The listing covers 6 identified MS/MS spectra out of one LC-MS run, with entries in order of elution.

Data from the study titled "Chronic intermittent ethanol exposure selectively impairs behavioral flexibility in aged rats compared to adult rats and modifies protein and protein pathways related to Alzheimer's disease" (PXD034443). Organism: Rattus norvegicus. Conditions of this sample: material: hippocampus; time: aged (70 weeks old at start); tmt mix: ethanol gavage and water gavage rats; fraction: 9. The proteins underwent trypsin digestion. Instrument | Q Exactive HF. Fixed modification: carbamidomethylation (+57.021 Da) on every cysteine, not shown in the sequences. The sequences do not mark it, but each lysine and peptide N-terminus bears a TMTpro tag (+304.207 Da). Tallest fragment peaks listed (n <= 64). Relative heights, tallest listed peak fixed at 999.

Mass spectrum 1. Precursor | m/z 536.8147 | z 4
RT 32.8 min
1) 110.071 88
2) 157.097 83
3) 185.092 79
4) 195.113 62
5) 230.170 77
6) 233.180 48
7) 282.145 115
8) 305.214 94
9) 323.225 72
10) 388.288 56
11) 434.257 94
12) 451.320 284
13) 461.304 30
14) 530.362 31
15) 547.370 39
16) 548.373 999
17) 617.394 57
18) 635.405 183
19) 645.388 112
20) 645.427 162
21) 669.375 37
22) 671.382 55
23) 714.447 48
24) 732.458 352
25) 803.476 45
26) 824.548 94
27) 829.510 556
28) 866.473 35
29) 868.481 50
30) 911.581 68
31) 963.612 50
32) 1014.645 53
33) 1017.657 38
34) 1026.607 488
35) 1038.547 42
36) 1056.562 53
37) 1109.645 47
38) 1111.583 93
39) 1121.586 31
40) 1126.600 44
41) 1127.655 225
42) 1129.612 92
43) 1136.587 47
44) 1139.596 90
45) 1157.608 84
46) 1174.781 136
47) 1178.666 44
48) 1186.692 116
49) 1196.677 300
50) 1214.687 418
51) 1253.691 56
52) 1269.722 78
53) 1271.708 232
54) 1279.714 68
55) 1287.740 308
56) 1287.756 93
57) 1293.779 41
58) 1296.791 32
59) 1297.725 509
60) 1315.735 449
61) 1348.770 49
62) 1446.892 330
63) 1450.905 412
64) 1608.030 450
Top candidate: SKSDTSTPPSPK - confident
PTMs: only the fixed ones
Share of listed intensity explained: 61%
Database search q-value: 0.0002
Organism: Rattus norvegicus
Assignments:
1) 110.071 88 = ?
2) 157.097 83 = internal-PS-CO
3) 185.092 79 = internal-PS
4) 195.113 62 = internal-PP
5) 230.170 77 = ?
6) 233.180 48 = ?
7) 282.145 115 = internal-PPS
8) 305.214 94 = cleaved tag
9) 323.225 72 = ?
10) 388.288 56 = ?
11) 434.257 94 = ?
12) 451.320 284 = y1+
13) 461.304 30 = ?
14) 530.362 31 = y2-H2O+
15) 547.370 39 = ?
16) 548.373 999 = y2+
17) 617.394 57 = y3-H2O+
18) 635.405 183 = y3+
19) 645.388 112 = ?
20) 645.427 162 = ?
21) 669.375 37 = ?
22) 671.382 55 = ?
23) 714.447 48 = y4-H2O+
24) 732.458 352 = y4+
25) 803.476 45 = ?
26) 824.548 94 = b2+
27) 829.510 556 = y5+
28) 866.473 35 = ?
29) 868.481 50 = ?
30) 911.581 68 = b3+
31) 963.612 50 = ?
32) 1014.645 53 = ?
33) 1017.657 38 = ?
34) 1026.607 488 = b4+
35) 1038.547 42 = ?
36) 1056.562 53 = ?
37) 1109.645 47 = b5-H2O+
38) 1111.583 93 = ?
39) 1121.586 31 = ?
40) 1126.600 44 = ?
41) 1127.655 225 = b5+
42) 1129.612 92 = ?
43) 1136.587 47 = ?
44) 1139.596 90 = ?
45) 1157.608 84 = ?
46) 1174.781 136 = ?
47) 1178.666 44 = ?
48) 1186.692 116 = a6+
49) 1196.677 300 = b6-H2O+
50) 1214.687 418 = b6+
51) 1253.691 56 = ?
52) 1269.722 78 = ?
53) 1271.708 232 = ?
54) 1279.714 68 = ?
55) 1287.740 308 = a7+
56) 1287.756 93 = ?
57) 1293.779 41 = ?
58) 1296.791 32 = ?
59) 1297.725 509 = b7-H2O+
60) 1315.735 449 = b7+
61) 1348.770 49 = ?
62) 1446.892 330 = ?
63) 1450.905 412 = ?
64) 1608.030 450 = ?

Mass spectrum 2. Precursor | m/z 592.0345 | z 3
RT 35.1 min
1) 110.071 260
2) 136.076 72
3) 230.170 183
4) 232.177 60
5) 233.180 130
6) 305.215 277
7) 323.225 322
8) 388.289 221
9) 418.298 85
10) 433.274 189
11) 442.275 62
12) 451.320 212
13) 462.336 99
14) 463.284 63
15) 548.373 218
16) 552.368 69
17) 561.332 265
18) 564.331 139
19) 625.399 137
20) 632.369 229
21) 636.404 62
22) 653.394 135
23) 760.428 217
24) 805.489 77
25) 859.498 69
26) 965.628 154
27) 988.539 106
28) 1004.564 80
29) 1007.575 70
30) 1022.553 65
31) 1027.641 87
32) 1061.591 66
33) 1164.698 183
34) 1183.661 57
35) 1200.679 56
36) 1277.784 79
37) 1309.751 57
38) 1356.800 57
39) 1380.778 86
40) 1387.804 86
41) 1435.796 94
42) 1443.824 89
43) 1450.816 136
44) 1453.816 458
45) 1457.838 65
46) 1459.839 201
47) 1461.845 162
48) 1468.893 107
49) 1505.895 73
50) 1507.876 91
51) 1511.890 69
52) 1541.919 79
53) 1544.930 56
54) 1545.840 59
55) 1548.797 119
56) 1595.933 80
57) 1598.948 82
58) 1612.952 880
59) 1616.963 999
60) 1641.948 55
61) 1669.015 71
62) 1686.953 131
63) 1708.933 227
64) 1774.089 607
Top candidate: LKDQETK - probable
PTMs: only the fixed ones
Share of listed intensity explained: 14%
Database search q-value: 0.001
Organism: Rattus norvegicus
Assignments:
1) 110.071 260 = ?
2) 136.076 72 = ?
3) 230.170 183 = ?
4) 232.177 60 = ?
5) 233.180 130 = ?
6) 305.215 277 = cleaved tag
7) 323.225 322 = ?
8) 388.289 221 = ?
9) 418.298 85 = b1+
10) 433.274 189 = ?
11) 442.275 62 = ?
12) 451.320 212 = y1+
13) 462.336 99 = ?
14) 463.284 63 = ?
15) 548.373 218 = ?
16) 552.368 69 = y2+
17) 561.332 265 = ?
18) 564.331 139 = ?
19) 625.399 137 = ?
20) 632.369 229 = ?
21) 636.404 62 = ?
22) 653.394 135 = ?
23) 760.428 217 = ?
24) 805.489 77 = ?
25) 859.498 69 = ?
26) 965.628 154 = b3+
27) 988.539 106 = ?
28) 1004.564 80 = ?
29) 1007.575 70 = ?
30) 1022.553 65 = ?
31) 1027.641 87 = ?
32) 1061.591 66 = ?
33) 1164.698 183 = ?
34) 1183.661 57 = ?
35) 1200.679 56 = ?
36) 1277.784 79 = ?
37) 1309.751 57 = ?
38) 1356.800 57 = y6+
39) 1380.778 86 = ?
40) 1387.804 86 = ?
41) 1435.796 94 = ?
42) 1443.824 89 = ?
43) 1450.816 136 = ?
44) 1453.816 458 = ?
45) 1457.838 65 = ?
46) 1459.839 201 = ?
47) 1461.845 162 = ?
48) 1468.893 107 = ?
49) 1505.895 73 = ?
50) 1507.876 91 = ?
51) 1511.890 69 = ?
52) 1541.919 79 = ?
53) 1544.930 56 = ?
54) 1545.840 59 = ?
55) 1548.797 119 = ?
56) 1595.933 80 = ?
57) 1598.948 82 = ?
58) 1612.952 880 = ?
59) 1616.963 999 = ?
60) 1641.948 55 = ?
61) 1669.015 71 = ?
62) 1686.953 131 = ?
63) 1708.933 227 = ?
64) 1774.089 607 = precursor+

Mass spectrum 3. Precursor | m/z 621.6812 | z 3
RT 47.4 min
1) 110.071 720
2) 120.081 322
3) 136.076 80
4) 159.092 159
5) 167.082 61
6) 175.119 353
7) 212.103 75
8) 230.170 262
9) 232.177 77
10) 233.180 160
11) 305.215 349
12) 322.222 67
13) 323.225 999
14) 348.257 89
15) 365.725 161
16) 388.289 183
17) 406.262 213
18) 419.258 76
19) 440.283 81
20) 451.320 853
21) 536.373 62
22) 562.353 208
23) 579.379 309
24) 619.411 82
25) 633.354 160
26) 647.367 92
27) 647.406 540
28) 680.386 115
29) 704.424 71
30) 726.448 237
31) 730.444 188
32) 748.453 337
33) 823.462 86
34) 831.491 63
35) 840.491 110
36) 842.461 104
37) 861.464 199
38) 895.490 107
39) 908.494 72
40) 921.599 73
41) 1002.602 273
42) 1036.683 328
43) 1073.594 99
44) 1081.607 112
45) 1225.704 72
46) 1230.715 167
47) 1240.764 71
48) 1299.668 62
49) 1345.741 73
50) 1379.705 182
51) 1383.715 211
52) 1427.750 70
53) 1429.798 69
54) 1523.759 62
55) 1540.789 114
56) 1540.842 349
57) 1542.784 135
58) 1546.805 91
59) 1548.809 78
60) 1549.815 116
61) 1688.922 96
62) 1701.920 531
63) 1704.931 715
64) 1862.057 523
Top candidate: TLQTM[Oxidation]QNFQK - confident
PTMs: oxidation on M5
Share of listed intensity explained: 31%
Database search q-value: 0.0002
Organism: Rattus norvegicus
Assignments:
1) 110.071 720 = ?
2) 120.081 322 = F immonium
3) 136.076 80 = ?
4) 159.092 159 = ?
5) 167.082 61 = ?
6) 175.119 353 = ?
7) 212.103 75 = ?
8) 230.170 262 = ?
9) 232.177 77 = ?
10) 233.180 160 = ?
11) 305.215 349 = cleaved tag
12) 322.222 67 = ?
13) 323.225 999 = ?
14) 348.257 89 = ?
15) 365.725 161 = ?
16) 388.289 183 = ?
17) 406.262 213 = b1+
18) 419.258 76 = ?
19) 440.283 81 = ?
20) 451.320 853 = y1+
21) 536.373 62 = ?
22) 562.353 208 = y2-NH3+
23) 579.379 309 = y2+
24) 619.411 82 = a3+
25) 633.354 160 = ?
26) 647.367 92 = ?
27) 647.406 540 = b3+
28) 680.386 115 = ?
29) 704.424 71 = ?
30) 726.448 237 = y3+
31) 730.444 188 = b4-H2O+
32) 748.453 337 = b4+
33) 823.462 86 = y4-NH3+
34) 831.491 63 = b5-CH4SO+
35) 840.491 110 = y4+
36) 842.461 104 = ?
37) 861.464 199 = ?
38) 895.490 107 = b5+
39) 908.494 72 = ?
40) 921.599 73 = ?
41) 1002.602 273 = ?
42) 1036.683 328 = ?
43) 1073.594 99 = b7-CH4SO+
44) 1081.607 112 = ?
45) 1225.704 72 = ?
46) 1230.715 167 = ?
47) 1240.764 71 = ?
48) 1299.668 62 = ?
49) 1345.741 73 = ?
50) 1379.705 182 = ?
51) 1383.715 211 = ?
52) 1427.750 70 = ?
53) 1429.798 69 = ?
54) 1523.759 62 = ?
55) 1540.789 114 = ?
56) 1540.842 349 = ?
57) 1542.784 135 = ?
58) 1546.805 91 = ?
59) 1548.809 78 = ?
60) 1549.815 116 = ?
61) 1688.922 96 = ?
62) 1701.920 531 = ?
63) 1704.931 715 = ?
64) 1862.057 523 = ?

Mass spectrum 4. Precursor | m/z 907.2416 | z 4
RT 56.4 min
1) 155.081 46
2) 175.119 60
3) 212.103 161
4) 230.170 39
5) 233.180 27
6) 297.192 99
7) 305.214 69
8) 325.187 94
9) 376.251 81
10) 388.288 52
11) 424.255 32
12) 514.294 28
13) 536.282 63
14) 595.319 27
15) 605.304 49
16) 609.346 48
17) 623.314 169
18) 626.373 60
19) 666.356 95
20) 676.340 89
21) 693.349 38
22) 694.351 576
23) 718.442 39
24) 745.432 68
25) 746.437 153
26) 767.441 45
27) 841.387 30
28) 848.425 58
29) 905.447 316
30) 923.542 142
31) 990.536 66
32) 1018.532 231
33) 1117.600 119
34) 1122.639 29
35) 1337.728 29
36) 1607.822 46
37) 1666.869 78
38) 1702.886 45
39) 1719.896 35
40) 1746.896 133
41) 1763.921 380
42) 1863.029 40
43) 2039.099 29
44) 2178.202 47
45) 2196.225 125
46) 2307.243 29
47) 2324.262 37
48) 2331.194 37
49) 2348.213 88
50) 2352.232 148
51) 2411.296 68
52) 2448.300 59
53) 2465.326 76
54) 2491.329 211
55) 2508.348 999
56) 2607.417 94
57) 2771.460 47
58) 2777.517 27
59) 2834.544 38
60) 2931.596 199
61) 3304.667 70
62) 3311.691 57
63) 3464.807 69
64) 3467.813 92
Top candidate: ACSAPGGLVPSEKPPTMSQAQPSIPRPTR - confident
PTMs: only the fixed ones
Share of listed intensity explained: 58%
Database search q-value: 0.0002
Organism: Rattus norvegicus
Assignments:
1) 155.081 46 = internal-PG
2) 175.119 60 = y1+
3) 212.103 161 = internal-PGG
4) 230.170 39 = ?
5) 233.180 27 = ?
6) 297.192 99 = ?
7) 305.214 69 = cleaved tag
8) 325.187 94 = internal-PGGL
9) 376.251 81 = b1+
10) 388.288 52 = ?
11) 424.255 32 = internal-PGGLV
12) 514.294 28 = ?
13) 536.282 63 = b2+
14) 595.319 27 = a3+
15) 605.304 49 = b3-H2O+
16) 609.346 48 = y5-NH3+
17) 623.314 169 = b3+
18) 626.373 60 = y5+
19) 666.356 95 = a4+
20) 676.340 89 = b4-H2O+
21) 693.349 38 = ?
22) 694.351 576 = b4+
23) 718.442 39 = ?
24) 745.432 68 = ?
25) 746.437 153 = internal-PSEK
26) 767.441 45 = ?
27) 841.387 30 = ?
28) 848.425 58 = b6+
29) 905.447 316 = b7+
30) 923.542 142 = y8+
31) 990.536 66 = a8+
32) 1018.532 231 = b8+
33) 1117.600 119 = b9+
34) 1122.639 29 = y10+
35) 1337.728 29 = y12+
36) 1607.822 46 = ?
37) 1666.869 78 = y15+
38) 1702.886 45 = ?
39) 1719.896 35 = ?
40) 1746.896 133 = y16-NH3+
41) 1763.921 380 = y16+
42) 1863.029 40 = b13+
43) 2039.099 29 = ?
44) 2178.202 47 = y17-H2O+
45) 2196.225 125 = y17+
46) 2307.243 29 = y18-H2O+
47) 2324.262 37 = ?
48) 2331.194 37 = ?
49) 2348.213 88 = ?
50) 2352.232 148 = ?
51) 2411.296 68 = ?
52) 2448.300 59 = ?
53) 2465.326 76 = ?
54) 2491.329 211 = y20-H2O+
55) 2508.348 999 = ?
56) 2607.417 94 = ?
57) 2771.460 47 = ?
58) 2777.517 27 = ?
59) 2834.544 38 = ?
60) 2931.596 199 = ?
61) 3304.667 70 = ?
62) 3311.691 57 = ?
63) 3464.807 69 = ?
64) 3467.813 92 = ?

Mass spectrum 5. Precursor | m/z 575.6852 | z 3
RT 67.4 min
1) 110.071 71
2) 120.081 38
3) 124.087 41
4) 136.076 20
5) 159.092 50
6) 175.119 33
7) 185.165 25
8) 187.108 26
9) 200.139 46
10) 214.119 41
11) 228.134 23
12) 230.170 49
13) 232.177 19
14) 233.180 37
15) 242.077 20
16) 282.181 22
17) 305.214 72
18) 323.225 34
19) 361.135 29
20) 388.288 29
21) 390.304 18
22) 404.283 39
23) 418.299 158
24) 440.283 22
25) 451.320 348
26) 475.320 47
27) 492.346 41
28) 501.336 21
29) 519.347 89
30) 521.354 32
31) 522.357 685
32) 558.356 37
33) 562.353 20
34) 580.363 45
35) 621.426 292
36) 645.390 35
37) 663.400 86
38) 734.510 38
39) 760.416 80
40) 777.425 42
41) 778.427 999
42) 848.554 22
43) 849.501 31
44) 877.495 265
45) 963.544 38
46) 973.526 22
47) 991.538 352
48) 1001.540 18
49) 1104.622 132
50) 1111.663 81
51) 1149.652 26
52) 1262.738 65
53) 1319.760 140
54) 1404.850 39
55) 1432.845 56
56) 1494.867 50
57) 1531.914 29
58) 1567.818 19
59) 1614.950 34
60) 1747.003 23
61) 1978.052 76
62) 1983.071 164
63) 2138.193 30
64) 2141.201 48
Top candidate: LTGSDVNLVAK - confident
PTMs: only the fixed ones
Share of listed intensity explained: 70%
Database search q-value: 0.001
Organism: Rattus norvegicus
Assignments:
1) 110.071 71 = ?
2) 120.081 38 = ?
3) 124.087 41 = ?
4) 136.076 20 = ?
5) 159.092 50 = ?
6) 175.119 33 = ?
7) 185.165 25 = ?
8) 187.108 26 = ?
9) 200.139 46 = internal-NL-CO
10) 214.119 41 = internal-VN
11) 228.134 23 = internal-NL
12) 230.170 49 = ?
13) 232.177 19 = ?
14) 233.180 37 = ?
15) 242.077 20 = ?
16) 282.181 22 = ?
17) 305.214 72 = cleaved tag
18) 323.225 34 = ?
19) 361.135 29 = internal-TGSD
20) 388.288 29 = ?
21) 390.304 18 = a1+
22) 404.283 39 = ?
23) 418.299 158 = b1+
24) 440.283 22 = ?
25) 451.320 348 = y1+
26) 475.320 47 = ?
27) 492.346 41 = ?
28) 501.336 21 = b2-H2O+
29) 519.347 89 = b2+
30) 521.354 32 = ?
31) 522.357 685 = y2+
32) 558.356 37 = b3-H2O+
33) 562.353 20 = ?
34) 580.363 45 = ?
35) 621.426 292 = y3+
36) 645.390 35 = b4-H2O+
37) 663.400 86 = b4+
38) 734.510 38 = y4+
39) 760.416 80 = b5-H2O+
40) 777.425 42 = ?
41) 778.427 999 = b5+
42) 848.554 22 = y5+
43) 849.501 31 = a6+
44) 877.495 265 = b6+
45) 963.544 38 = a7+
46) 973.526 22 = b7-H2O+
47) 991.538 352 = b7+
48) 1001.540 18 = ?
49) 1104.622 132 = b8+
50) 1111.663 81 = ?
51) 1149.652 26 = ?
52) 1262.738 65 = ?
53) 1319.760 140 = ?
54) 1404.850 39 = ?
55) 1432.845 56 = ?
56) 1494.867 50 = ?
57) 1531.914 29 = ?
58) 1567.818 19 = ?
59) 1614.950 34 = ?
60) 1747.003 23 = ?
61) 1978.052 76 = ?
62) 1983.071 164 = ?
63) 2138.193 30 = ?
64) 2141.201 48 = ?

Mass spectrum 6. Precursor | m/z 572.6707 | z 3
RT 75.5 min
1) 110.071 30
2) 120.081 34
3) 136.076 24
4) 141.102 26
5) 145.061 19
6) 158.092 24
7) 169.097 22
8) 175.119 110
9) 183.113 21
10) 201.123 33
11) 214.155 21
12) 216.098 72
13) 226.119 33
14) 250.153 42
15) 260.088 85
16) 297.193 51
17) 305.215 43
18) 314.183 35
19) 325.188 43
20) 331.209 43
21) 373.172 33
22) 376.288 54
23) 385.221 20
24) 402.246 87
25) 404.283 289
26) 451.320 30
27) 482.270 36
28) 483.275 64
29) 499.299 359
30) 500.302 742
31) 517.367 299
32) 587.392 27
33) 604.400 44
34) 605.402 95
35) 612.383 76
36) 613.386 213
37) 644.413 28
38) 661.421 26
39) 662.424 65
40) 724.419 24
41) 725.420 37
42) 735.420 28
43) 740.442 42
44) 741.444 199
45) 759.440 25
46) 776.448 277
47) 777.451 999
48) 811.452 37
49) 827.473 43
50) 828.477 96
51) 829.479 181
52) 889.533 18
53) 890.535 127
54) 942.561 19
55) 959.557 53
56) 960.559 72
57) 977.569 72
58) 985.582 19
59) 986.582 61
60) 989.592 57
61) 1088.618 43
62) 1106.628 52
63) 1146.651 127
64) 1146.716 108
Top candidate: VLSGDLSQLPAGVR - confident
PTMs: only the fixed ones
Share of listed intensity explained: 35%
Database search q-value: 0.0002
Assignments:
1) 110.071 30 = ?
2) 120.081 34 = ?
3) 136.076 24 = ?
4) 141.102 26 = ?
5) 145.061 19 = ?
6) 158.092 24 = y1-NH3+
7) 169.097 22 = ?
8) 175.119 110 = y1+
9) 183.113 21 = ?
10) 201.123 33 = ?
11) 214.155 21 = ?
12) 216.098 72 = ?
13) 226.119 33 = internal-PAG
14) 250.153 42 = y5++
15) 260.088 85 = internal-SGD
16) 297.193 51 = ?
17) 305.215 43 = cleaved tag
18) 314.183 35 = y3-NH3+
19) 325.188 43 = internal-PAGV
20) 331.209 43 = y3+
21) 373.172 33 = internal-LSGD
22) 376.288 54 = a1+
23) 385.221 20 = y4-NH3+
24) 402.246 87 = y4+
25) 404.283 289 = b1+
26) 451.320 30 = ?
27) 482.270 36 = y5-NH3+
28) 483.275 64 = ?
29) 499.299 359 = y5+
30) 500.302 742 = ?
31) 517.367 299 = b2+
32) 587.392 27 = ?
33) 604.400 44 = b3+
34) 605.402 95 = ?
35) 612.383 76 = y6+
36) 613.386 213 = ?
37) 644.413 28 = ?
38) 661.421 26 = b4+
39) 662.424 65 = ?
40) 724.419 24 = ?
41) 725.420 37 = ?
42) 735.420 28 = ?
43) 740.442 42 = y7+
44) 741.444 199 = ?
45) 759.440 25 = ?
46) 776.448 277 = b5+
47) 777.451 999 = ?
48) 811.452 37 = ?
49) 827.473 43 = y8+
50) 828.477 96 = ?
51) 829.479 181 = ?
52) 889.533 18 = b6+
53) 890.535 127 = ?
54) 942.561 19 = ?
55) 959.557 53 = ?
56) 960.559 72 = ?
57) 977.569 72 = ?
58) 985.582 19 = ?
59) 986.582 61 = ?
60) 989.592 57 = ?
61) 1088.618 43 = ?
62) 1106.628 52 = ?
63) 1146.651 127 = ?
64) 1146.716 108 = ?